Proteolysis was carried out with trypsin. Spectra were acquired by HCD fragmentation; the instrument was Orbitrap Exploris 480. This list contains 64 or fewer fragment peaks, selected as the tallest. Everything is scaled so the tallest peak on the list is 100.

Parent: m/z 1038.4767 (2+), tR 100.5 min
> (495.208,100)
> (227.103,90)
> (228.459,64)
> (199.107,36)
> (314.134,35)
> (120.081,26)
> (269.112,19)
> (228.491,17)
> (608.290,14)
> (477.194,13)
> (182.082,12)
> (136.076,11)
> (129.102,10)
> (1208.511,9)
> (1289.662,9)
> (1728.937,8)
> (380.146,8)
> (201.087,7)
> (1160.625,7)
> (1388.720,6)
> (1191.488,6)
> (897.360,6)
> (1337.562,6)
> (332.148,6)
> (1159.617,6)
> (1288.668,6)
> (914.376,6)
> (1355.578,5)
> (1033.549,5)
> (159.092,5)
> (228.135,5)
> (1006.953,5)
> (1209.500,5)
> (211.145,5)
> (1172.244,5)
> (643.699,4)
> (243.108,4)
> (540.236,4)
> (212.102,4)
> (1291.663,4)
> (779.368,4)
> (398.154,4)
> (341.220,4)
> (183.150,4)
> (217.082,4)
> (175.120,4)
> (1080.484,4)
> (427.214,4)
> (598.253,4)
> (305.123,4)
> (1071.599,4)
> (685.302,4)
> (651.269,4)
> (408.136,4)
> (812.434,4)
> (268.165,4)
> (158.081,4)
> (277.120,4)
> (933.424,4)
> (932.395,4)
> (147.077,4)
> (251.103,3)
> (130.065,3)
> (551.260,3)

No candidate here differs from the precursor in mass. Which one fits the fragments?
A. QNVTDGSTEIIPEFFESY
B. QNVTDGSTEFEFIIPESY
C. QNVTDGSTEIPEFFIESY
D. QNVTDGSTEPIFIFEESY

B, which is QNVTDGSTEFEFIIPESY.

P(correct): 99%
Peak identities: 182.08 y1, 269.11 y2, 398.15 y3, 495.21 y4, 608.29 y5, 243.11 b2, 932.40 b9, 1208.51 b11, 1355.58 b12, 251.10 y2-H2O, 380.15 y3-H2O, 477.19 y4-H2O, 540.24 b5-H2O, 598.25 b6-NH3, 914.38 b9-H2O, 1191.49 b11-NH3, 1337.56 b12-H2O, 314.13 int. PES, 120.08 F immonium, 136.08 Y immonium